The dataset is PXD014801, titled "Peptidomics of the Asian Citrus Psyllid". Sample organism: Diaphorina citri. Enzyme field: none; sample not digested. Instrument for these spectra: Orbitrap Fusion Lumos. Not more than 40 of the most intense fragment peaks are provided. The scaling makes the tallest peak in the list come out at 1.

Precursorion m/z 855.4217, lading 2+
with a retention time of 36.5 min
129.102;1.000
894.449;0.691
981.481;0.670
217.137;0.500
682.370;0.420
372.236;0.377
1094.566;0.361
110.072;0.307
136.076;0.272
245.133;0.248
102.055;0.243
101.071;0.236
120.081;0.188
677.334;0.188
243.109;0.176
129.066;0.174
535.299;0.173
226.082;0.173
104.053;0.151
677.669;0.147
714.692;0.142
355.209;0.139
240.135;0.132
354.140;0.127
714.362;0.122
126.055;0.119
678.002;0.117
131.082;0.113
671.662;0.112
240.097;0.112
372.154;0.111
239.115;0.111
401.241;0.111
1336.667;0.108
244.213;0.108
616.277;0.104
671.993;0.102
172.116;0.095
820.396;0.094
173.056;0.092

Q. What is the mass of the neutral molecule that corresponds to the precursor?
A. 1708.829 Da, found by subtracting 1.00728 from the m/z and multiplying the difference by 2.

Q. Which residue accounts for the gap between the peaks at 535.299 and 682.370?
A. Gap 147.071: phenylalanine (F), residue mass 147.068.

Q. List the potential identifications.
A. MLENQLSPDFYPTR-[-0.9840]
Confidence: very high, 99%

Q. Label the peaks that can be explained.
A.
101.071  imm. Q
102.055  imm. E
104.053  imm. M
120.081  imm. F
136.076  imm. Y
217.137  a2
243.109  internal-NQ
245.133  b2
354.140  internal-ENQ-H2O
355.209  y3-NH3
372.154  internal-ENQ
372.236  y3
535.299  y4
616.277  b5
682.370  y5
894.449  y7
981.481  y8
1094.566  y9
1336.667  y11

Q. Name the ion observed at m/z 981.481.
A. m/z: 981.481 | Ion: y8 | Description: the last 8 residues (SPDFYPTR), charge 1+

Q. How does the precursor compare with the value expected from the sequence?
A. Theory gives m/z 855.4194; the error is then +2.7 ppm.

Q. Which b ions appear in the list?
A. b2 and b5.